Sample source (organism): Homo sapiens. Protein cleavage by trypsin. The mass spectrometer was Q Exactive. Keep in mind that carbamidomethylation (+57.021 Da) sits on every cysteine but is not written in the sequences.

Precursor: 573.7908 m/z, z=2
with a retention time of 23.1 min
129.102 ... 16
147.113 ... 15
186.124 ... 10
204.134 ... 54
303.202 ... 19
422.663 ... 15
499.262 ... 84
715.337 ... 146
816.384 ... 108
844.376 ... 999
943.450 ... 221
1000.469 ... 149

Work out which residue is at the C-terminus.
That is lysine (K).

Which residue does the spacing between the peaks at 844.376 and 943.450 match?
The gap amounts to 99.074; the matching residue is valine (V) at residue mass 99.068.

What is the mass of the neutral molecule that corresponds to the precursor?
1145.567 Da, calculated as (m/z − 1.00728) × 2.

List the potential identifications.
#1 RNIDSEEVGK (99%)

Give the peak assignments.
{"y1-18": 129.10, "y1": 147.11, "y2-18": 186.12, "y2": 204.13, "y3": 303.20, "b4": 499.26, "b6": 715.34, "a7": 816.38, "b7": 844.38, "b8": 943.45, "b9": 1000.47}